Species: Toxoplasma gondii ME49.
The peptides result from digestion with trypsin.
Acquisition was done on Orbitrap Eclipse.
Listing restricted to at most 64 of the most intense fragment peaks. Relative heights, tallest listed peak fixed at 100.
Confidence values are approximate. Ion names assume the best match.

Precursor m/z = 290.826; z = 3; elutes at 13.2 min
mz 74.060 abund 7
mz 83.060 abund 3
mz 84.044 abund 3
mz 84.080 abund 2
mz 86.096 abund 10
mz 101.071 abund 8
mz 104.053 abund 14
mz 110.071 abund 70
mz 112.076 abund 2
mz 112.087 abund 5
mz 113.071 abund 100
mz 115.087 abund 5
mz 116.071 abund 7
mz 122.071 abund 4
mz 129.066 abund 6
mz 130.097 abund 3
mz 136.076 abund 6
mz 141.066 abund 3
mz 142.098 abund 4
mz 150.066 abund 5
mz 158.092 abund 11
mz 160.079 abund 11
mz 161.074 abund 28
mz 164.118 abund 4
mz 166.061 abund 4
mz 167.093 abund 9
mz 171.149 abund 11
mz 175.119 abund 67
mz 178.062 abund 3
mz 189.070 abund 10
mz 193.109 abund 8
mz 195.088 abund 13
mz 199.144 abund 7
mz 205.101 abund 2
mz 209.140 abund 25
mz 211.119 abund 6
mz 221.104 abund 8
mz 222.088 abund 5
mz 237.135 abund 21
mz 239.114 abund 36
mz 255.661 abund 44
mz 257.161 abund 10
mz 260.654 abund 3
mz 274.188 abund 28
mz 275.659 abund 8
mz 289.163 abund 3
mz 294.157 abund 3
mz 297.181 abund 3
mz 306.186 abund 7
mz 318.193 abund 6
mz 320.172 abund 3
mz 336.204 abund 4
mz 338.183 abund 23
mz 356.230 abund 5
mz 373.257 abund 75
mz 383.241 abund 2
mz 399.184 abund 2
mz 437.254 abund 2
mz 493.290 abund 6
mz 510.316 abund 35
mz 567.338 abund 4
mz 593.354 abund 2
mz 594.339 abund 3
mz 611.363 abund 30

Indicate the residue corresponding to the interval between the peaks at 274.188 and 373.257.
The separation is 99.069, consistent with valine (V) at residue mass 99.068.

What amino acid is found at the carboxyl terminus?
The residue is arginine (R).

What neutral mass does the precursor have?
The expression (m/z − 1.00728) × 3 evaluates to 869.456 Da.

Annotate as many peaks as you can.
175.12 y1 +R; 274.19 y2 +V; 373.26 y3 +V; 510.32 y4 +H; 255.66 y4++; 611.36 y5 +T; 306.19 y5++; 129.07 b2 +AG; 158.09 y1-NH3; 257.16 y2-NH3; 356.23 y3-NH3; 493.29 y4-NH3; 593.35 y5-H2O; 594.34 y5-NH3; 297.18 y5-H2O++; 101.07 a2; 161.07 int GM-CO; 171.15 int VV-CO; 189.07 int GM; 199.14 int VV; 209.14 int HV-CO; 211.12 int TH-CO; 221.10 int TH-H2O; 237.14 int HV; 239.11 int TH; 320.17 int THV-H2O; 336.20 int HVV; 338.18 int THV; 437.25 int THVV; 74.06 Imm-T; 104.05 Imm-M; 110.07 Imm-H; 112.09 Imm-R-NH3

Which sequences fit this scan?
AGMTHVVR
Chance of being right: 0.99

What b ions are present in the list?
b2.

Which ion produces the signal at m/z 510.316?
The peak at m/z 510.316 comes from y4, that is, the last 4 residues (HVVR), charge 1+.

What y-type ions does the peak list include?
y1, y2, y3, y4 and y5.

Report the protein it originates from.
Ribosomal protein RPL3 (RPL3, A0A125YQV2), residues 51 to 58.